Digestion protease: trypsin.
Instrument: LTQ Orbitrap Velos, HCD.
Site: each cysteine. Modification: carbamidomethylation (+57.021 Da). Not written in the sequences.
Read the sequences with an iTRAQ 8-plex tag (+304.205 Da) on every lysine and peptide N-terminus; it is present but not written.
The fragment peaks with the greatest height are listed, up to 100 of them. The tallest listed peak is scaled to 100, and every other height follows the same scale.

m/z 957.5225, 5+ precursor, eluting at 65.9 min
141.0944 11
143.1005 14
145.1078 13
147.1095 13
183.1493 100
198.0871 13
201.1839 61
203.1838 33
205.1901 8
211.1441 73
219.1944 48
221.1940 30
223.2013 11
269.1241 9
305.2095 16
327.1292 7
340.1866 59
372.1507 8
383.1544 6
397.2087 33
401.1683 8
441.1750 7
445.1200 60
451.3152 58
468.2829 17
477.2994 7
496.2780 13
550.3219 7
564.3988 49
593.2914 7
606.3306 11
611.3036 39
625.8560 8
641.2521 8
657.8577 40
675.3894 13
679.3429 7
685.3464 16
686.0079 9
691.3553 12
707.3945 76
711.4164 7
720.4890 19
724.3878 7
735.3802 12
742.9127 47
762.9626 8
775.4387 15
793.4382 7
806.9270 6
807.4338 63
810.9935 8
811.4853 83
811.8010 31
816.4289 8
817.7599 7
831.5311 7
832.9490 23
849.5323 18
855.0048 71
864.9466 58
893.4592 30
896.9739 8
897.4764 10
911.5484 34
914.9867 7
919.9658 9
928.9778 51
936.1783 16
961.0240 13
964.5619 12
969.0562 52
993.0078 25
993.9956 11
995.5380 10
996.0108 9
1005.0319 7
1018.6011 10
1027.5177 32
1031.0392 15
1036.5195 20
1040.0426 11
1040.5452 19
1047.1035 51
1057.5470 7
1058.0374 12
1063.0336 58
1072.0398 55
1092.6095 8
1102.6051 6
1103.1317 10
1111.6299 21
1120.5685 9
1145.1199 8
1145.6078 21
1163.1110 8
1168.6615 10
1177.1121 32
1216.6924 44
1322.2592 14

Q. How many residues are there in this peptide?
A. 34 residues in total.

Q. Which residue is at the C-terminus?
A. Lysine (K)

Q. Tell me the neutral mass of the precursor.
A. Neutral mass: 4782.576 Da; formula: (m/z − 1.00728) × 5.

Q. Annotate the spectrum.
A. 451.32 y1, 564.40 y2, 720.49 y4, 849.53 y5, 964.56 y6, 1092.61 y7, 762.96 y8^2+, 811.49 y9^2+, 855.00 y10^2+, 911.55 y11^2+, 969.06 y12^2+, 1018.60 y13^2+, 1047.10 y14^2+, 1111.63 y15^2+, 1216.69 y17^2+, 477.30 b2, 606.33 b3, 735.38 b4, 657.86 b6^2+, 707.39 b7^2+, 742.91 b8^2+, 807.43 b9^2+, 831.53 y5-H2O, 1102.61 y15-H2O^2+, 919.97 b12-NH3^2+, 1027.52 b14-NH3^2+, 1063.03 b15-NH3^2+, 340.19 internal PLE, 372.15 internal AENG, 397.21 internal PLEG, 401.17 internal EGVD, 496.28 internal PLEGV, 550.32 internal PLPLE, 611.30 internal PLEGVD, 305.21 cleaved tag

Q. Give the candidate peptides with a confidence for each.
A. TAEEM[Oxidation]KVAENGAQSAPLPLEGVDISPKQDEGVLK, 99%

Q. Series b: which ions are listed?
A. b2, b3, b4, b6, b7, b8 and b9.

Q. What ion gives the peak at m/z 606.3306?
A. It is b3 at m/z 606.3306: the first 3 residues (TAE), charge 1+.

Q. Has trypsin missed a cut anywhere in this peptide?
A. missed=2; after K6 and K27.

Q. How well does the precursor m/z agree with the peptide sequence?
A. The mass error is -5.7 ppm, as the calculated m/z is 957.5280.